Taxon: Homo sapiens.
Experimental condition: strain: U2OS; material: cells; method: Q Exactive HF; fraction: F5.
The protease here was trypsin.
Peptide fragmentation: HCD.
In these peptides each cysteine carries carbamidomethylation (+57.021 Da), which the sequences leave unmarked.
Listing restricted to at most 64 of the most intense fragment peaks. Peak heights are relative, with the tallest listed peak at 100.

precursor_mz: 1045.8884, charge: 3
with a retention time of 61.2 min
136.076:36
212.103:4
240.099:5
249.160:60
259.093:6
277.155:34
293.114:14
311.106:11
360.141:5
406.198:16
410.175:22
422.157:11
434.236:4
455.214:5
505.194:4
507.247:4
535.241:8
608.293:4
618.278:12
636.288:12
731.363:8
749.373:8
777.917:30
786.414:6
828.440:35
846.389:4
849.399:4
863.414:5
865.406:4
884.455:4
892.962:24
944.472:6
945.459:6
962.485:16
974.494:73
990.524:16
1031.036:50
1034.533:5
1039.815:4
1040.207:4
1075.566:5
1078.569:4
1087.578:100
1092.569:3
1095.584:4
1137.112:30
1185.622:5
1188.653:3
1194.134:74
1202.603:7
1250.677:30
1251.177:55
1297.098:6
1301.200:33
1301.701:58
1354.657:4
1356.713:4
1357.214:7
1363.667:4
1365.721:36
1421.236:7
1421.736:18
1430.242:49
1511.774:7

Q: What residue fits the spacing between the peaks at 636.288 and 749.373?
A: The observed gap, 113.085, agrees with the residue mass of leucine or isoleucine (L/I), 113.084.

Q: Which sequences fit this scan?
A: IYEETLNVLLYETPRVPDNSLLEATSR
Reliability: 0.90

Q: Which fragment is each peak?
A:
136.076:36 Y immonium
212.103:4 ?
240.099:5 ?
249.160:60 a_2
259.093:6 int EE
277.155:34 b_2
293.114:14 int YE
311.106:11 ?
360.141:5 int EET
406.198:16 b_3
410.175:22 ?
422.157:11 int YEE
434.236:4 y_4
455.214:5 ?
505.194:4 ?
507.247:4 a_4
535.241:8 b_4
608.293:4 a_5
618.278:12 b_5-H2O
636.288:12 b_5
731.363:8 b_6-H2O
749.373:8 b_6
777.917:30 y_14++
786.414:6 ?
828.440:35 y_15++
846.389:4 b_7-NH3
849.399:4 ?
863.414:5 b_7
865.406:4 ?
884.455:4 y_16-NH3++
892.962:24 y_16++
944.472:6 b_8-H2O
945.459:6 b_8-NH3
962.485:16 b_8
974.494:73 y_17++
990.524:16 y_9
1031.036:50 y_18++
1034.533:5 ?
1039.815:4 ?
1040.207:4 precursor-NH3+++
1075.566:5 b_9
1078.569:4 y_19-H2O++
1087.578:100 y_19++
1092.569:3 ?
1095.584:4 ?
1137.112:30 y_20++
1185.622:5 y_21-NH3++
1188.653:3 b_10
1194.134:74 y_21++
1202.603:7 y_11
1250.677:30 y_22++
1251.177:55 y_22++ isotope
1297.098:6 ?
1301.200:33 y_23++
1301.701:58 y_23++ isotope
1354.657:4 ?
1356.713:4 y_24-H2O++
1357.214:7 y_24-NH3++
1363.667:4 ?
1365.721:36 y_24++
1421.236:7 y_25-H2O++
1421.736:18 y_25-NH3++
1430.242:49 y_25++
1511.774:7 y_26++

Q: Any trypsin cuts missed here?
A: 1 found, after R15.